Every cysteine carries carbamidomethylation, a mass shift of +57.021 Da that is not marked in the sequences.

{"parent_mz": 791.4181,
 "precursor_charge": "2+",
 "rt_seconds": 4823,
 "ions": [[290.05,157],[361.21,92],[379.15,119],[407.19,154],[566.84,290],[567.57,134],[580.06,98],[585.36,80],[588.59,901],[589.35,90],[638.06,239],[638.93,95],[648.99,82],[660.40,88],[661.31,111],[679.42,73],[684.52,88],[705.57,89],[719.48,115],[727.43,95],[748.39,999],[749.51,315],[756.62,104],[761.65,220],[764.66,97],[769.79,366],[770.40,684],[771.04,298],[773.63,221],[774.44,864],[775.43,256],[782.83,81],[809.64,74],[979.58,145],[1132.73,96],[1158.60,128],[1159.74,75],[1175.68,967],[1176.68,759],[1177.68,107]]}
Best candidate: GSYVPVK[+43.0058]ETVQGFK
Confidence in the match: outside chance
Precursor neutral mass: 1580.822 Da
Peaks accounted for:
290.05  b3-H2O
379.15  a4
407.19  b4
585.36  b6-H2O
588.59  y10++
638.06  y11++
661.31  y6-H2O
679.42  y6
719.48  y12++
774.44  b7
775.43  b7 iso1
979.58  y8
1158.60  y10-NH3
1159.74  y10-NH3 iso1
1175.68  y10
1176.68  y10 iso1

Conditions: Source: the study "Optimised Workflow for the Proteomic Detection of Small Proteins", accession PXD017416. Biological source: Bacillus subtilis subsp. subtilis str. 168. The sample: strain: 168 trp+; material: cells; extract: Lys-C digest; method: LTQ Orbitrap Elite, CID. The data were collected using CID fragmentation. MS2 resolution: low (0.5 m/z tolerance).